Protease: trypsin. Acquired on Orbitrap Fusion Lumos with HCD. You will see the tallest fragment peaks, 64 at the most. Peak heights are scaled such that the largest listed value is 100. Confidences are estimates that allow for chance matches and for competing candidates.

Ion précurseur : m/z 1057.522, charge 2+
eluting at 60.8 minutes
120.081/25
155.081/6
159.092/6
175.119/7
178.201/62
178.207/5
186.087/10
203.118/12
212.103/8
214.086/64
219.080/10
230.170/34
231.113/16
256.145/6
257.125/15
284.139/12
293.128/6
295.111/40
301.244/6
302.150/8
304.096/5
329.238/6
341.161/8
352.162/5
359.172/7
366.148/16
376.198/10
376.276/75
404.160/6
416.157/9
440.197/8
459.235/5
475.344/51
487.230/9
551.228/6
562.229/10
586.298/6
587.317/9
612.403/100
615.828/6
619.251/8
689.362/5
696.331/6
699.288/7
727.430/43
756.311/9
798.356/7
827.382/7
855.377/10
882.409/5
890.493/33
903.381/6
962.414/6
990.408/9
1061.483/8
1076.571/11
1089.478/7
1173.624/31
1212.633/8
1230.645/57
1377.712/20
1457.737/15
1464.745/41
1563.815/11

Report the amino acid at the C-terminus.
K, that is, lysine.

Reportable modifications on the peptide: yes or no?
Yes, modified as follows: oxidation on M2 and a TMT 6/10/11-plex tag on K16.

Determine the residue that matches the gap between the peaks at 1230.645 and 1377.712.
Here the gap is 147.067, a match for phenylalanine (F) with its residue mass of 147.068.

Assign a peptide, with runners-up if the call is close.
FM(ox)AGQVSFGPWYDHVK(tmt) (prob. 99%)

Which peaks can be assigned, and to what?
120.081 = imm(F); 155.081 = int. GP; 159.092 = imm(W); 186.087 = int. GQ; 219.080 = int. M(ox)A; 230.170 = tag ion; 231.113 = b2-CH4SO; 256.145 = int. PW-CO; 257.125 = int. AGQ; 284.139 = int. PW; 295.111 = b2; 302.150 = b3-CH4SO; 341.161 = int. GPW; 352.162 = int. DHV; 359.172 = b4-CH4SO; 366.148 = b3; 376.276 = y1; 404.160 = int. M(ox)AGQ; 416.157 = int. YDH; 475.344 = y2; 487.230 = b5-CH4SO; 551.228 = b5; 562.229 = int. PWYD; 586.298 = b6-CH4SO; 612.403 = y3; 615.828 = y8++; 689.362 = y9++; 699.288 = int. PWYDH; 727.430 = y4; 798.356 = int. PWYDHV; 890.493 = y5; 1076.571 = y6; 1173.624 = y7; 1212.633 = y8-H2O; 1230.645 = y8; 1377.712 = y9; 1464.745 = y10; 1563.815 = y11

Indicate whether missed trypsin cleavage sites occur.
There are none.

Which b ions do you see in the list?
b2, b3 and b5.

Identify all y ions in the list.
y1, y2, y3, y4, y5, y6, y7, y8, y9, y10 and y11.

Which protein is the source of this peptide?
Sulfotransferase 1 family member D1 (Sult1d1, Q3UZZ6), residues 162 to 177.